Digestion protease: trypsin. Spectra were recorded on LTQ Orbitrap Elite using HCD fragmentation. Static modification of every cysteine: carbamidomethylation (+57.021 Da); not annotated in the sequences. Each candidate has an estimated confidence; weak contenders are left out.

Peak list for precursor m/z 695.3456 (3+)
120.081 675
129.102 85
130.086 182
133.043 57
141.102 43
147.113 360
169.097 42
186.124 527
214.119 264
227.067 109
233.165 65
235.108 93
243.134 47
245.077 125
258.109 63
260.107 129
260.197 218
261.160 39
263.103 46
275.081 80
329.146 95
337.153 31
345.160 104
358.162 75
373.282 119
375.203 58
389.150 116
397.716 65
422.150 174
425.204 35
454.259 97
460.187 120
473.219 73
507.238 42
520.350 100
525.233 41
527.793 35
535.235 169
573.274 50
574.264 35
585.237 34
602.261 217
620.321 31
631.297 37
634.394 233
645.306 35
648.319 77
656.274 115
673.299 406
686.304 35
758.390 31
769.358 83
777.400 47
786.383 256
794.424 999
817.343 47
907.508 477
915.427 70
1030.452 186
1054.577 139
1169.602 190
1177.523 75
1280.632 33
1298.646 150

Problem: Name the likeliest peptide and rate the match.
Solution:
1. NVMQEAIEDFLCNFLIK (99%)

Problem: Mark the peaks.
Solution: [(794.42, "y6"), (120.08, "immonium F"), (186.12, "a2"), (907.51, "y7"), (673.30, "b6"), (147.11, "y1"), (214.12, "b2"), (786.38, "b7"), (634.39, "y5"), (260.20, "y2"), (602.26, "b5"), (1169.60, "y9"), (1030.45, "b9"), (130.09, "y1-NH3"), (422.15, "internal CNF"), (535.24, "internal FLCN"), (1298.65, "y10"), (1054.58, "y8"), (260.11, "internal MQ"), (245.08, "internal ED"), (460.19, "internal MQEA"), (373.28, "y3"), (389.15, "internal MQE"), (656.27, "b6-NH3"), (227.07, "internal ED-H2O"), (345.16, "b3"), (520.35, "y4"), (454.26, "y7 2+"), (329.15, "internal QEA"), (235.11, "internal DF-CO"), (129.10, "y1-H2O"), (769.36, "b7-NH3"), (275.08, "internal CN"), (1177.52, "b10"), (358.16, "internal IED"), (473.22, "b4"), (915.43, "b8"), (233.17, "internal FL-CO"), (397.72, "y6 2+"), (258.11, "internal QE"), (375.20, "internal NFL"), (133.04, "immonium C(cam)"), (777.40, "y6-NH3"), (243.13, "internal IE"), (263.10, "internal DF"), (261.16, "internal FL"), (527.79, "y8 2+"), (645.31, "a6"), (574.26, "a5"), (585.24, "b5-NH3"), (1280.63, "y10-H2O"), (758.39, "a7")]

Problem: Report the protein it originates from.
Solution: Sperm-associated antigen 16 protein (Spag16, Q8K450), residues 97 to 113.

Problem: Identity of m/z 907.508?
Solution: The signal at m/z 907.508 is annotated y7: the last 7 residues (LCNFLIK), charge 1+.

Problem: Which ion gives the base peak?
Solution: m/z 794.424 is y6: the last 6 residues (CNFLIK), charge 1+.

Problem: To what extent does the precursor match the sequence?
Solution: A theoretical m/z of 695.3446 puts the error at +1.5 ppm.